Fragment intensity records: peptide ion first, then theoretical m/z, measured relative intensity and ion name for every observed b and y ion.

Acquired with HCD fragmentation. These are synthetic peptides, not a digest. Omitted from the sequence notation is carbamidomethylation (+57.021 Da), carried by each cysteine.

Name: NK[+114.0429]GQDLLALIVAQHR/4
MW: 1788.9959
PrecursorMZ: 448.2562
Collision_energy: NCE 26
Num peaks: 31
175.119 6 y1
256.140 3 y4++
271.638 2 b4++
303.187 2 y8+++
305.675 21 y5++
312.178 10 y2
329.151 9 b5++
340.882 6 y9+++
357.188 16 b2
362.217 40 y6++
385.693 7 b6++
414.210 3 b3
418.759 49 y7++
440.236 17 y3
442.235 4 b7++
454.277 100 y8++
477.754 2 b8++
510.819 75 y9++
511.274 46 y4
542.268 4 b4
559.325 2 y14+++
567.361 9 y10++
610.342 84 y5
624.875 13 y11++
657.295 60 b5
723.426 38 y6
770.379 60 b6
836.510 10 y7
883.463 6 b7
907.547 6 y8
954.500 6 b8

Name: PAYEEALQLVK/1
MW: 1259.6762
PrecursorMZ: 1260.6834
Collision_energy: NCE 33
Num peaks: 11
169.097 14 b2
332.160 19 b3
461.203 46 b4
487.324 19 y4
590.246 43 b5
600.408 13 y5
661.283 100 b6
671.445 11 y6
774.367 62 b7
902.425 72 b8
1015.509 25 b9

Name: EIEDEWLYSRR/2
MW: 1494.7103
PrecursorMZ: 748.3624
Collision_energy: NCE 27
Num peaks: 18
175.119 16 y1
243.134 6 b2
331.220 1 y2
372.177 2 b3
418.252 2 y3
440.743 20 y6++
487.203 2 b4
505.264 100 y7++
562.778 24 y8++
581.315 3 y4
616.246 5 b5
627.299 6 y9++
683.841 29 y10++
694.399 4 y5
802.325 3 b6
880.479 4 y6
915.409 2 b7
1321.606 9 b10

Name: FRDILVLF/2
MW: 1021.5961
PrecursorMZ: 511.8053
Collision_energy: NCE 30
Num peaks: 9
166.086 47 y1
279.170 31 y2
323.190 1 b5++
372.724 2 b6++
419.204 2 b3
532.288 5 b4
645.372 35 b5
744.440 100 b6
857.524 40 b7

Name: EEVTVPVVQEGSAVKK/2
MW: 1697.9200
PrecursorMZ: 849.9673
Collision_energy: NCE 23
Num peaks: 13
259.092 7 b2
358.161 9 b3
459.209 13 b4
558.277 13 b5
571.332 11 y11++
620.867 2 y12++
671.390 4 y13++
720.925 4 y14++
846.468 4 y8
945.536 2 y9
1141.658 100 y11
1240.726 4 y12
1341.774 4 y13

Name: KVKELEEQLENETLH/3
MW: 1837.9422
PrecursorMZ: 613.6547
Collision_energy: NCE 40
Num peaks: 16
156.077 100 y1
228.171 6 b2
269.161 23 y2
356.266 2 b3
370.208 10 y3
428.742 3 b7++
485.308 2 b4
492.772 2 b8++
499.251 3 y4
598.392 3 b5
613.294 7 y5
727.435 3 b6
742.337 6 y6
855.421 3 y7
856.477 4 b7
984.536 3 b8

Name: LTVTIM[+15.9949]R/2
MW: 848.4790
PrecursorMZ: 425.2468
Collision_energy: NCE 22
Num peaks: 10
175.119 2 y1
215.139 47 b2
318.181 14 y5++
322.154 4 y2
368.705 5 y6++
415.255 3 b4
435.238 14 y3
536.286 60 y4
635.354 100 y5
736.402 28 y6